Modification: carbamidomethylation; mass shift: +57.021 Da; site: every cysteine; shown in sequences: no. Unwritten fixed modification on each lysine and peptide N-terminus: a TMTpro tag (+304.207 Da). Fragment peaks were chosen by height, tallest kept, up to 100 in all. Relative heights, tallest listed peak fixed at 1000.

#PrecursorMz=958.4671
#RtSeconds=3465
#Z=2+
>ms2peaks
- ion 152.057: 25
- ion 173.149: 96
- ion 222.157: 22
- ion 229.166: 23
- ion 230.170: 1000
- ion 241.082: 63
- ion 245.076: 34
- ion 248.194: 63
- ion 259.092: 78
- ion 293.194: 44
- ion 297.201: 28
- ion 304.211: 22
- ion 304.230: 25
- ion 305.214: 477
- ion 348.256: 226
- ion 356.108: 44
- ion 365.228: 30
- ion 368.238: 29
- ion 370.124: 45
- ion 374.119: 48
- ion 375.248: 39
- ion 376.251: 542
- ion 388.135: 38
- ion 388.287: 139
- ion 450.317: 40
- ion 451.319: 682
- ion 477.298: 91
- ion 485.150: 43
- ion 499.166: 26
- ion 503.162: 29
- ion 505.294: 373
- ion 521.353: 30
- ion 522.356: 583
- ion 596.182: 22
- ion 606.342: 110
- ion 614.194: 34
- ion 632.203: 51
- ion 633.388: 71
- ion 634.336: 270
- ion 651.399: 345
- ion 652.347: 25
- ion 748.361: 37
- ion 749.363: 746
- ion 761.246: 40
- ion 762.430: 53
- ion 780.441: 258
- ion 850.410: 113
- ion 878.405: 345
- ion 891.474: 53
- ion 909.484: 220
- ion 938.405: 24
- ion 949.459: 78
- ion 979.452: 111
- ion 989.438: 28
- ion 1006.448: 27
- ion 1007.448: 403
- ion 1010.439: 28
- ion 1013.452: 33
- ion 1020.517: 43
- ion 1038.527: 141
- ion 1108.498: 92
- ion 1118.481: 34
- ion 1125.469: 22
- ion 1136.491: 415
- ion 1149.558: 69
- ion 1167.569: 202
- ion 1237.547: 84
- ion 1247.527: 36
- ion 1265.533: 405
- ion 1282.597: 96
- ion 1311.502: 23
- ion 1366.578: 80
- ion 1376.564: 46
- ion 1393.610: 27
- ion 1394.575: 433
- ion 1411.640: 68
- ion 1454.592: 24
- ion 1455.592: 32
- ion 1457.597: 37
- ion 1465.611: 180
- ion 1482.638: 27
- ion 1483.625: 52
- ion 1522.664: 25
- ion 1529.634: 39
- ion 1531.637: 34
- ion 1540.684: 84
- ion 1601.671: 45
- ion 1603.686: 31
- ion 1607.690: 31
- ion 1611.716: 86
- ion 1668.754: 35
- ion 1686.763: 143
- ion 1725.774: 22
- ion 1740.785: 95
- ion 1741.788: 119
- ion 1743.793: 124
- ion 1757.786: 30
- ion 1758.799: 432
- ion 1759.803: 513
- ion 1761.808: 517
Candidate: AEEDEEEEEAK (prob. 0.99)
PTMs: only the fixed ones
Calculated monoisotopic mass: 1914.9191 Da
Explained intensity: 66%
Backbone bonds with an ion: 10 of 10
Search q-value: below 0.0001
Organism: Homo sapiens
Observed mass: 1914.920 Da
Stretches of unproven order: none
Annotated peaks: y1 at 451.319 | y2 at 522.356 | y3 at 651.399 | y4 at 780.441 | y5 at 909.484 | y6 at 1038.527 | y7 at 1167.569 | y8 at 1282.597 | y9 at 1411.640 | y10 at 1540.684 | b1 at 376.251 | b2 at 505.294 | b3 at 634.336 | b4 at 749.363 | b5 at 878.405 | b6 at 1007.448 | b7 at 1136.491 | b8 at 1265.533 | b9 at 1394.575 | b10 at 1465.611 | y3-H2O at 633.388 | y4-H2O at 762.430 | y5-H2O at 891.474 | y6-H2O at 1020.517 | y7-H2O at 1149.558 | y10-H2O at 1522.664 | b6-H2O at 989.438 | b7-H2O at 1118.481 | b8-H2O at 1247.527 | b9-H2O at 1376.564 | a1 at 348.256 | a2 at 477.298 | a3 at 606.342 | a5 at 850.410 | a6 at 979.452 | a7 at 1108.498 | a9 at 1366.578 | precursor-H2O(2+) at 949.459 | int EE-H2O at 241.082 | int ED at 245.076 | int EE at 259.092 | int EED-H2O at 356.108 | int EEE-H2O at 370.124 | int EED at 374.119 | int EEE at 388.135 | int EEDE at 503.162 | whole tag at 305.214

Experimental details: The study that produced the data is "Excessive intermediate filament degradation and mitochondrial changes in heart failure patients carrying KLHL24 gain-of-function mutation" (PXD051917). organism=Homo sapiens. Proteolysis was carried out with trypsin. Tandem mass spectra were obtained on Orbitrap Exploris 480 by means of HCD fragmentation.